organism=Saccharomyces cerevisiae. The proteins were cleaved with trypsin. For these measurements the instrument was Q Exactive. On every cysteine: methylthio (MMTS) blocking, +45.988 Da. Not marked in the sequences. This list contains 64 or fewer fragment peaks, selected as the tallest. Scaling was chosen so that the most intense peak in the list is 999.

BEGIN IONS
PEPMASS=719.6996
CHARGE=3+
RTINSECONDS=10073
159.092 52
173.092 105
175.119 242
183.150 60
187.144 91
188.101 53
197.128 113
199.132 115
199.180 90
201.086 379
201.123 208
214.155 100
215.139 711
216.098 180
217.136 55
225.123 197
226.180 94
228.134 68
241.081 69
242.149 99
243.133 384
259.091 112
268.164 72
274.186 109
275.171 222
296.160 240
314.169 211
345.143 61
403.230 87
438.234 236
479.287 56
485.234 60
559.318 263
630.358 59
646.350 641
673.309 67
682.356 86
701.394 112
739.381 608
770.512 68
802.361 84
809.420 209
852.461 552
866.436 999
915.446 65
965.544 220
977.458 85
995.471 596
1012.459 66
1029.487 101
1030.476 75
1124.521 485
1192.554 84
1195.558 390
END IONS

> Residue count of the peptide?
19 amino acid residues.

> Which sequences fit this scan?
TNESLQELNYILGMLYAGK (99%)

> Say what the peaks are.
* 275.171 = y3
* 438.234 = y4
* 682.356 = y6
* 739.381 = y7
* 852.461 = y8
* 965.544 = y9
* 216.098 = b2
* 345.143 = b3
* 673.309 = b6
* 802.361 = b7
* 915.446 = b8
* 1029.487 = b9
* 1192.554 = b10
* 1012.459 = b9-NH3
* 188.101 = a2
* 485.234 = internal QELN